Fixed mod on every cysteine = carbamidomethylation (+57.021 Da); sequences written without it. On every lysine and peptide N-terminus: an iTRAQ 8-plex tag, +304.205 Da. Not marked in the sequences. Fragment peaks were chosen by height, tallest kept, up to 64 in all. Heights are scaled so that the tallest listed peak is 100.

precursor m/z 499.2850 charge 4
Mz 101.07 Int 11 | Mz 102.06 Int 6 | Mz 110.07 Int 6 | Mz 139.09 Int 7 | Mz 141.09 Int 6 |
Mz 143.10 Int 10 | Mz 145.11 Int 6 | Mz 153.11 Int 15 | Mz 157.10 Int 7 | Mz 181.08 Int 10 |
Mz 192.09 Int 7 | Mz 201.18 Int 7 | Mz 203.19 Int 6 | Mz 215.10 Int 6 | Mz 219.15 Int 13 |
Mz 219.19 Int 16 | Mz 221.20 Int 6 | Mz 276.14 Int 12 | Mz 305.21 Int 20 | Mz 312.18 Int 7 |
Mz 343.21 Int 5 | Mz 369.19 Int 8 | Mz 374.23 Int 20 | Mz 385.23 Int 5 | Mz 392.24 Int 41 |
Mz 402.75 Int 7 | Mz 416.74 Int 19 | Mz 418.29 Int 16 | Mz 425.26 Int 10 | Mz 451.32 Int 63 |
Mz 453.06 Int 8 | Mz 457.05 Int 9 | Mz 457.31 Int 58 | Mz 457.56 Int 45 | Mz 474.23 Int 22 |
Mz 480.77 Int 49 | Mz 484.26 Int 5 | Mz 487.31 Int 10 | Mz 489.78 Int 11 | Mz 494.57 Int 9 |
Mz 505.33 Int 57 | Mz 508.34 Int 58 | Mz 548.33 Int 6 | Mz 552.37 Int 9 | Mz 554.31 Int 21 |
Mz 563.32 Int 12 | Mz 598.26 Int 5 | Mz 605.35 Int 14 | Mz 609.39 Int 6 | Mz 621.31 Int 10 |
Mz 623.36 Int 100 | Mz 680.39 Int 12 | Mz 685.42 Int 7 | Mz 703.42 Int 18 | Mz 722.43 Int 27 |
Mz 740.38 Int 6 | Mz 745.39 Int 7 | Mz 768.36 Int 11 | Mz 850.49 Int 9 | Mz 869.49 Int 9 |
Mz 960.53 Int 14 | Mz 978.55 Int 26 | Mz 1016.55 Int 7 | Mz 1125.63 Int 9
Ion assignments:
451.32	y1
508.34	y2
623.36	y3
312.18	y3++
722.43	y4
869.49	y5
1016.55	y6
745.39	y10++
392.24	b1
505.33	b2
703.42	b4
850.49	b5
978.55	b6
1125.63	b7
605.35	y3-H2O
487.31	b2-H2O
685.42	b4-H2O
960.53	b6-H2O
215.10	int(VD)
474.23	int(PTFQ)
101.07	immonium Q
305.21	cleaved tag
Candidates, best first:
  SLPTFQFFVDGK, probability 99%
Calculated monoisotopic mass: 1993.1134 Da
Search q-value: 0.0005
Species: Phaeodactylum tricornutum
Measured neutral mass: 1993.111 Da

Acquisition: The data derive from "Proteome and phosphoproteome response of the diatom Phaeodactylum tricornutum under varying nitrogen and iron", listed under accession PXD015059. Sample from Phaeodactylum tricornutum. Conditions of this sample: material: cells. Proteins were digested with trypsin. Data were collected on LTQ Orbitrap Velos.